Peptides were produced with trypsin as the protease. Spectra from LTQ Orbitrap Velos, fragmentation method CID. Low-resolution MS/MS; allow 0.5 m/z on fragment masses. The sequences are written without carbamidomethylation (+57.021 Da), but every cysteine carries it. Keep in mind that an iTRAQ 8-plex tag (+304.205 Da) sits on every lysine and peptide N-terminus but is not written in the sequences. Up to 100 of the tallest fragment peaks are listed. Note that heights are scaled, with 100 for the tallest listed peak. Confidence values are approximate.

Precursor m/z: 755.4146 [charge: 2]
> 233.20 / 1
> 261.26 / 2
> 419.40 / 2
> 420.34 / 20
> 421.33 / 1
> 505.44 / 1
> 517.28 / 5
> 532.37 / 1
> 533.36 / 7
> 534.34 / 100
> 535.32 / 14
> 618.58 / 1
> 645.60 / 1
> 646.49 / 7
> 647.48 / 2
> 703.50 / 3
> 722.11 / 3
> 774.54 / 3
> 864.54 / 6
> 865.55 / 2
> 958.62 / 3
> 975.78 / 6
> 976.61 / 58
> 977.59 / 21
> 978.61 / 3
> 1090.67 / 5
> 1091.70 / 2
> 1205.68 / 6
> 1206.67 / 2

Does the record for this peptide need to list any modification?
None.

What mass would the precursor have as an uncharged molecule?
Taking the proton mass 1.00728 off the m/z and then multiplying by 2 gives 1508.815 Da.

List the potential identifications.
DILGASDPYVR
How sure: 0.99

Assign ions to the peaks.
  534.34 y4
  864.54 y8
  977.59 y9 +L
  1090.67 y10 +I
  420.34 b1 +D
  533.36 b2 +I
  646.49 b3 +L
  703.50 b4 +G
  774.54 b5 +A
  976.61 b7 +SD
  419.40 y3-H2O
  517.28 y4-NH3
  958.62 b7-H2O
  505.44 a2
  618.58 a3
  421.33 b1 isotope
  535.32 y4 isotope
  647.48 b3 isotope
  865.55 y8 isotope
  978.61 y9 isotope
  1091.70 y10 isotope

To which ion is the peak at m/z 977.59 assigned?
The identity of the m/z 977.59 peak is y9: the last 9 residues (LGASDPYVR), charge 1+.